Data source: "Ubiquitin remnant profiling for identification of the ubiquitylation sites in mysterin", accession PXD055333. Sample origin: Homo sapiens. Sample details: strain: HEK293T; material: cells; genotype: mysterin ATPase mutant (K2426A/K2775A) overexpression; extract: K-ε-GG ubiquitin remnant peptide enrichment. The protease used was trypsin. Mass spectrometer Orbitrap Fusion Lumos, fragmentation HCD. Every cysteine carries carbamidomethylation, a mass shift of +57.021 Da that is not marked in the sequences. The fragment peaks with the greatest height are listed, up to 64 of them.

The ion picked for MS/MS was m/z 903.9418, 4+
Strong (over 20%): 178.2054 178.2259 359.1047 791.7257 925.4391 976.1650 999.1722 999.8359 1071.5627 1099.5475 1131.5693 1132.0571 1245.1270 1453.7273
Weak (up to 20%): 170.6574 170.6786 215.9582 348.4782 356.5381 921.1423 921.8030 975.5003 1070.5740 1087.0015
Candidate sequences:
* ESCLEAYTGIVQGLK[GG]GDQENVHPDVM[Oxidation]LVQPR - low, 60%
* something unlisted - low, 40%
Peak labels: {"b3-18": 359.1047, "y16^2": 925.4391, "y9": 1070.5740, "y19^2": 1131.5693, "y21^2": 1245.1270, "y25-17^2": 1453.7273}